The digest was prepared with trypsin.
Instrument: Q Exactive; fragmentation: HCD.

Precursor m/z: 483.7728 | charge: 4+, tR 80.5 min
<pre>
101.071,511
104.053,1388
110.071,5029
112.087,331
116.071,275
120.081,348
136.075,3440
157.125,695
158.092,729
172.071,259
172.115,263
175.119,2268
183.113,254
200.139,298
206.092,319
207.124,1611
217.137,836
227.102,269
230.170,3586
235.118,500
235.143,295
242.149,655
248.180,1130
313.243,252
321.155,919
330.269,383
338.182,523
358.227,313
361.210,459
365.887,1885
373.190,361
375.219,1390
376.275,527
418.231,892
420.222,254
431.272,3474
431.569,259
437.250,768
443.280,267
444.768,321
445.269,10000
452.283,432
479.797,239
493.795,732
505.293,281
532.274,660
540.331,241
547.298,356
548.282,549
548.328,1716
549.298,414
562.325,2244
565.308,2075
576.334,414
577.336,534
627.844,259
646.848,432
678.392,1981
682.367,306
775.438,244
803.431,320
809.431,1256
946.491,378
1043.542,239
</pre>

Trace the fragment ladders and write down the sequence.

With m/z 483.7728 and charge 4+, the precursor has a neutral mass of 1931.062 Da.

y series, read from the C-terminus, starting from water plus a proton (19.018):
y1 175.119: +156.101 = R
y2 338.182: +163.063 = Y
y3 437.250: +99.068 = V
y4 565.308: +128.058 = Q
y5 678.392: +113.084 = L/I
y6 809.431: +131.039 = M
y7 946.491: +137.060 = H
y8 1043.542: +97.051 = P
What is left from the last y ion to MH+: 888.53 = a gap of unknown composition

b ions: N-terminus first, starting mass one proton (1.007):
b1 361.210: +360.203 = M with the terminal +229.16
b2 418.231: +57.021 = G
b3 532.274: +114.043 = N

Across the two ladders, b 532.274 to the complement of y 1043.542: 357.26 = K(+229.16)

The match is the peptide (tmt)-MGNK(tmt)PHMIQVYR. Its calculated mass is 1931.064 Da. The steps do not tell L from I, so the letters chosen there are not shown by the ladders.

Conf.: 99%
What each peak is:
445.269	b4++
110.071	imm H
230.170	cleaved tag
136.075	imm Y
175.119	y1+
562.325	b6++
565.308	y4+
678.392	y5+
207.124	int. PH-CO
375.219	b6+++
104.053	imm M
809.431	y6+
321.155	y2-NH3+
418.231	b2+
437.250	y3+
493.795	b5++
158.092	y1-NH3+
532.274	b3+
242.149	int. IQ
548.282	y4-NH3+
338.182	y2+
101.071	imm Q
235.118	int. PH
361.210	b1+
946.491	y7+
373.190	int. MIQ
547.298	y4-H2O+
112.087	imm R-NH3
627.844	b7++
172.071	int. GN
420.222	y3-NH3+
1043.542	y8+